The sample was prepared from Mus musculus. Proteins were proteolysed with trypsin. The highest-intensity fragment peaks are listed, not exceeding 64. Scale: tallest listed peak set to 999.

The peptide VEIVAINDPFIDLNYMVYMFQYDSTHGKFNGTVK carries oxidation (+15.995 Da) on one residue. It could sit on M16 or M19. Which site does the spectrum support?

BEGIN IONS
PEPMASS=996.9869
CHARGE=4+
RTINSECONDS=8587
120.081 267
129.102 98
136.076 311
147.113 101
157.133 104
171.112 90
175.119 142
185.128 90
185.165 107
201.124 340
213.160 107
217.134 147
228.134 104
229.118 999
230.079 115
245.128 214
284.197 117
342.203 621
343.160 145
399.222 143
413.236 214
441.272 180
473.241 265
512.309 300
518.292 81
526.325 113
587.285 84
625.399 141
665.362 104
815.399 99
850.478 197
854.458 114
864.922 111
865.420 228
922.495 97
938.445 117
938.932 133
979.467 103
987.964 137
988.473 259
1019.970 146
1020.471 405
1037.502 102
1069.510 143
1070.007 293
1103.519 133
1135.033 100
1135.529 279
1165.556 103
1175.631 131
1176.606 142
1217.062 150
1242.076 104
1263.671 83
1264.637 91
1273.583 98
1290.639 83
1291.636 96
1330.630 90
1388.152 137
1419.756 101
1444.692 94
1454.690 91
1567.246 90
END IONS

VEIVAINDPFIDLNYMVYM[Oxidation]FQYDSTHGKFNGTVK, with M19 as the site. The site that agrees with y16^2+ at 938.445, y17^2+ at 1019.970 and y18^2+ at 1069.510 is M19 and not M16.

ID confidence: 99%
Peak assignments: 120.081: imm F; 129.102: y1-H2O; 136.076: imm Y; 147.113: y1; 157.133: internal-AI-CO; 171.112: internal-VA; 185.128: internal-AI; 185.165: internal-IV-CO; 201.124: a2; 213.160: internal-IV; 217.134: internal-PF-CO; 228.134: internal-IN; 229.118: b2; 230.079: internal-ND; 245.128: internal-PF; 284.197: internal-IVA; 342.203: b3; 343.160: internal-IND; 441.272: b4; 473.241: internal-DPFI; 512.309: b5; 518.292: y5; 625.399: b6; 665.362: y6; 850.478: y8; 854.458: b8; 864.922: y15^2+; 865.420: y15^2+ 13C; 938.445: y16^2+; 1019.970: y17^2+; 1037.502: y18-CH4SO^2+; 1069.510: y18^2+; 1070.007: y18^2+ 13C; 1135.033: y19^2+; 1175.631: y11; 1273.583: y21^2+; 1290.639: y12; 1291.636: y12 13C